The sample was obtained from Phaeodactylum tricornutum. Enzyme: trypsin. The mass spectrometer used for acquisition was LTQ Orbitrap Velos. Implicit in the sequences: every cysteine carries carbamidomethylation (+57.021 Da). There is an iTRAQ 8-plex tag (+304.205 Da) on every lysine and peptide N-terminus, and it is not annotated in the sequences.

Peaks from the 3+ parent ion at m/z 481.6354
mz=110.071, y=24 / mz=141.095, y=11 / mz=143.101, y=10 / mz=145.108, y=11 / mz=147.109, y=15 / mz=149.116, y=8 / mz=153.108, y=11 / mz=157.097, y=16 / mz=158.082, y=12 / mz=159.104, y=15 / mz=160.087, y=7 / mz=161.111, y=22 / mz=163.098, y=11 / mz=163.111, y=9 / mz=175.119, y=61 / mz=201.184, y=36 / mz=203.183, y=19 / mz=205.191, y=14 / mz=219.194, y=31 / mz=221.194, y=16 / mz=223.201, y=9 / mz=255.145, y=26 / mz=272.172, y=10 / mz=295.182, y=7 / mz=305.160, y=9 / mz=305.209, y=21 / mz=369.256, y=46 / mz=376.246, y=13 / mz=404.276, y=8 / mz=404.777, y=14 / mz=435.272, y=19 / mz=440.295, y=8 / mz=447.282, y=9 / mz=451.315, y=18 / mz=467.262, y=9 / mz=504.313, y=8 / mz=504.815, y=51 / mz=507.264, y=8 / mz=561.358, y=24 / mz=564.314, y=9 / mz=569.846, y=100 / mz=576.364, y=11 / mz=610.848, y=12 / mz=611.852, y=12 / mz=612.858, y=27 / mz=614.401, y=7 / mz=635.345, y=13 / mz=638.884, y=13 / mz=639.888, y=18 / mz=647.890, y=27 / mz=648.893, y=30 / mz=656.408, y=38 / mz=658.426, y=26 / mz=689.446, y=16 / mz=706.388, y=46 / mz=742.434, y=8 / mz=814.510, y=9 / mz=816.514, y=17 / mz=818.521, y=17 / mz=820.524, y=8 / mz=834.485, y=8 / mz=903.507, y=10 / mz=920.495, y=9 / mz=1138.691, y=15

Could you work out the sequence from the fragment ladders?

For the precursor at m/z 481.6354 in charge state 3+, the neutral mass is 1441.884 Da.

The y-ion series, read from the C-terminus, with a start of 19.018 (water plus a proton):
y1 175.119: +156.101 = R
y3 435.272: +260.153 = a mass that would fit F + L/I
y4 564.314: +129.042 = E
y5 635.345: +71.031 = A
y6 706.388: +71.043 = A
MH+ exceeds the last y ion by 736.50, corresponding to K(+304.21) with the terminal +304.21

So far the sequence reads KAAE{260.153}R, with masses in place of the unread parts.

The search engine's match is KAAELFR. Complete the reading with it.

LF accounts for the 260.153 gap (calc. 260.152).
Whole peptide: calculated 1441.887 Da, measured 1441.884.

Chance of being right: 0.99
Peak assignments:
y1: 175.119
y2-NH3: 305.160
cleaved tag: 305.209
b1(2+): 369.256
b2(2+): 404.777
y3: 435.272
b3(2+): 440.295
b4(2+): 504.815
b5(2+): 561.358
y4: 564.314
y5: 635.345
y6: 706.388